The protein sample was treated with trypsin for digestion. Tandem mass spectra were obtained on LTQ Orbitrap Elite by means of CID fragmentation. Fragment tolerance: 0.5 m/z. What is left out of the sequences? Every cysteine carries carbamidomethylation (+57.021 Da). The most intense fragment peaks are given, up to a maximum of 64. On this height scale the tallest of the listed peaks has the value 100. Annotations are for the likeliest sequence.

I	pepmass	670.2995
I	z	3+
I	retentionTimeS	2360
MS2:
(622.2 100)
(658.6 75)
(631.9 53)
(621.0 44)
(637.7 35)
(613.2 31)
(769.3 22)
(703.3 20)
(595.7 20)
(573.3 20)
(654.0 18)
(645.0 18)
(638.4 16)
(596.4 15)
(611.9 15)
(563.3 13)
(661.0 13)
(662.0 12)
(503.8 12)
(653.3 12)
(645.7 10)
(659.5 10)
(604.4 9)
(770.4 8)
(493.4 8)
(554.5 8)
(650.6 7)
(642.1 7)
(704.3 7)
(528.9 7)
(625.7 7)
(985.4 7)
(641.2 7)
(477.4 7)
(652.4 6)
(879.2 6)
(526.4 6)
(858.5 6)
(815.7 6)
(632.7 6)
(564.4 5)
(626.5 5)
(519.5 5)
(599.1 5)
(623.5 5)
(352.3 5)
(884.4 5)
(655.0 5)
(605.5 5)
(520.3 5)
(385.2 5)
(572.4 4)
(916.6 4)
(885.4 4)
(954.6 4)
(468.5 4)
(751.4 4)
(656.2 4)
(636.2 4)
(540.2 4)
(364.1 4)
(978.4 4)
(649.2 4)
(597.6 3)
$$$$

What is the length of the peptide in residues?
Peptide length = 19 residues.

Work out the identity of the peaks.
493.4,y_9^2
503.8,b_10-18^2
528.9,y_10^2
563.3,b_11^2 or y_11-18^2
611.9,y_12-18^2
621.0,y_12^2
637.7,precursor-98^3
641.2,b_6
645.0,b_12-18^2
653.3,b_13-98^2
654.0,b_12^2
703.3,y_7
704.3,y_7 iso1
751.4,b_7-18
769.3,b_7
770.4,b_7 iso1
884.4,y_8
954.6,y_18^2
985.4,y_9

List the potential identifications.
TPVQSQQPSATT[Phospho]PSGADEK
Reliability: 0.95

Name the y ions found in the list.
y7, y8, y9, y10, y12 and y18.